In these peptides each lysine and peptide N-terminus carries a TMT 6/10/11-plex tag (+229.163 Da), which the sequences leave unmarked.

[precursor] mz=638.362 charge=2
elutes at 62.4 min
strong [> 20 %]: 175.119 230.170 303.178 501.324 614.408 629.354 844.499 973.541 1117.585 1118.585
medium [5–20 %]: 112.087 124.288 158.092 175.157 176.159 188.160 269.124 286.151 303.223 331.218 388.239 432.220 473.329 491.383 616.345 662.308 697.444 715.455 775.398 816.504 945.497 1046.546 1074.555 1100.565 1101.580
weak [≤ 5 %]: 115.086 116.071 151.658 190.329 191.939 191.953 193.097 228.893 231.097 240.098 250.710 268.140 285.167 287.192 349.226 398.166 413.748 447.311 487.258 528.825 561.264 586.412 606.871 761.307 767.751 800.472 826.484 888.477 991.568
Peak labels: imm R-NH3 at 112.09; y1-NH3 at 158.09; y1 at 175.12; intact tag at 230.17; int. TE at 231.10; y2-H2O at 285.17; y2-NH3 at 286.15; y2 at 303.18; a1 at 303.22; b1 at 331.22; b2 at 388.24; y3 at 432.22; a3 at 473.33; b3 at 501.32; y4 at 561.26; a4 at 586.41; b4 at 614.41; p-H2O++ at 629.35; y5 at 662.31; b5-H2O at 697.44; b5 at 715.46; y6 at 775.40; a6 at 816.50; b6-H2O at 826.48; b6 at 844.50; y7 at 888.48; y8 at 945.50; b7 at 973.54
Peptide call: TGLLTEEQR (near certain, 99%)
Elemental formula: C51[13C]4H95N14[15N]O19 | Matched intensity: 60% | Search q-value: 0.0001

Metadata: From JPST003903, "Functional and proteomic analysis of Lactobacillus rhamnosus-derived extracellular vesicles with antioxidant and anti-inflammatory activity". The specimen is from Lacticaseibacillus rhamnosus. Sample conditions: strain: BS-Pro-8 (KCTC 15876BP); material: bacterial vesicles (extracellular vesicles and cell-derived vesicles, pooled); method: TMT 6-plex, nano-LC C18, Orbitrap Exploris 480; tmt channels: extracellular vesicles and cell-derived vesicles. The proteins had been digested by trypsin. Peptide fragmentation: HCD.